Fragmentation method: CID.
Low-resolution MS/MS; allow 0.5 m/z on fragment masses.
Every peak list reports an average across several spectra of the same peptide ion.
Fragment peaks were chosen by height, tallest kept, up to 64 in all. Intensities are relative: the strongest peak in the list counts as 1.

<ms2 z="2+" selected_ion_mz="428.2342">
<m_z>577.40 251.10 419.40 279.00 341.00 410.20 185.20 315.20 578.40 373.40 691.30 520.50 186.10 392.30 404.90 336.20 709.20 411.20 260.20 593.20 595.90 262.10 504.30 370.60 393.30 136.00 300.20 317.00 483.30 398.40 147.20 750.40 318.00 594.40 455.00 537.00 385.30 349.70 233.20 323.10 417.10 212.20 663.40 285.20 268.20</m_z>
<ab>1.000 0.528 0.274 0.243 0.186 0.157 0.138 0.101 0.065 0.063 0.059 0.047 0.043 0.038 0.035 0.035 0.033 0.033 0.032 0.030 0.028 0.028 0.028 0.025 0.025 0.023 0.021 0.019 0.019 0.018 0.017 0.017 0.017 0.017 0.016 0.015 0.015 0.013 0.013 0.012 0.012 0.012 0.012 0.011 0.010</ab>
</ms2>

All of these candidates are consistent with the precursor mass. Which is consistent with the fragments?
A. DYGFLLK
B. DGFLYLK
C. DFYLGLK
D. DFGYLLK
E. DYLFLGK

The answer is A. Matched b and y fragment ions: 11 for A, 6 for B, 7 for C, 9 for D and 7 for E.

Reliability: 0.99
Peak annotations:
260.20 → y2
373.40 → y3
520.50 → y4
577.40 → y5
279.00 → b2
336.20 → b3
709.20 → b6
691.30 → b6-H2O
251.10 → a2
419.40 → parent-H2O 2+
136.00 → Y immonium